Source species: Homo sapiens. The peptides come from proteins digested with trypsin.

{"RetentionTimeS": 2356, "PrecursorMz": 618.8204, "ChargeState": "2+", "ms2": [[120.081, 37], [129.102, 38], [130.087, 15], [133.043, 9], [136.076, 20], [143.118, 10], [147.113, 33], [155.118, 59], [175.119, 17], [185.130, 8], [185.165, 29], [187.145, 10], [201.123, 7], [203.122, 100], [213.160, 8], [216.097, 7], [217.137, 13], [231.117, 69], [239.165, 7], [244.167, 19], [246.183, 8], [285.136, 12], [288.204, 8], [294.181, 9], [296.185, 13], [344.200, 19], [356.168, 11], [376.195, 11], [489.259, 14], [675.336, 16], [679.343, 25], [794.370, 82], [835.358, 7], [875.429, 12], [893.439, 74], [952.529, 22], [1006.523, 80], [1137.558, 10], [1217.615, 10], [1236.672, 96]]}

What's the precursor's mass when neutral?
The neutral mass is 1235.626 Da, from (m/z − 1.00728) × 2.

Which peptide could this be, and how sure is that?
VMLVN[+0.9840]SMNTVK, almost certain

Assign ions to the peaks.
- y1, 147.113
- y2, 246.183
- y6, 679.343
- y7, 794.370
- y8, 893.439
- y9, 1006.523
- y10, 1137.558
- b2, 231.117
- b3, 344.200
- y1-H2O, 129.102
- y1-NH3, 130.087
- y8-H2O, 875.429
- a2, 203.122
- int LV-CO, 185.165
- int TV, 201.123
- int LV, 213.160
- int NT, 216.097